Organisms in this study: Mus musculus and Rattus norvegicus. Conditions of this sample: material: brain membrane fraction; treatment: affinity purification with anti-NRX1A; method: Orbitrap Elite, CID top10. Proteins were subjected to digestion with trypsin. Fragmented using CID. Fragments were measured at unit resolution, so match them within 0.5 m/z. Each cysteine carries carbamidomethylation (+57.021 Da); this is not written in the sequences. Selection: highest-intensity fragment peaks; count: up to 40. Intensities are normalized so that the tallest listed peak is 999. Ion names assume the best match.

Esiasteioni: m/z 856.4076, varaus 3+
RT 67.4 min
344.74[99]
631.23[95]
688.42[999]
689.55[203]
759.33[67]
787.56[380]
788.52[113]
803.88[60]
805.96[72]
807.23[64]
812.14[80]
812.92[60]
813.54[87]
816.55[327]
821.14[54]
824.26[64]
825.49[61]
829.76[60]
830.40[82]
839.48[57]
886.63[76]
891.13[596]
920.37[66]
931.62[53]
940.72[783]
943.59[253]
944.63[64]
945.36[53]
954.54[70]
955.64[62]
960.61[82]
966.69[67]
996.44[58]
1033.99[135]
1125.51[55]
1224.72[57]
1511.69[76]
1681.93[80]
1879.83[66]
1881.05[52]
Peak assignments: 344.74: y6^2, 631.23: b6, 688.42: y6, 689.55: y6 M+1, 787.56: y7, 788.52: y7 M+1, 803.88: b15-18^2, 886.63: y8, 891.13: b17^2, 931.62: b18-18^2, 940.72: b18^2, 943.59: y9, 944.63: y9 M+1, 996.44: b9, 1125.51: b10, 1224.72: b11, 1511.69: b14, 1681.93: b16, 1879.83: b18
Leading candidate: ISDSDISDYEVDDGIGVVPPVGYR [high, 90%]
Modified residues: none
Molecular formula: C112H171N27O42
Monoisotopic mass: 2566.2075 Da
Error: -2.5 ppm
Cleavages seen: 9 of 23
Residues whose order the peaks leave open: I1-I6, S7-Y9, D12-G14, P19-R24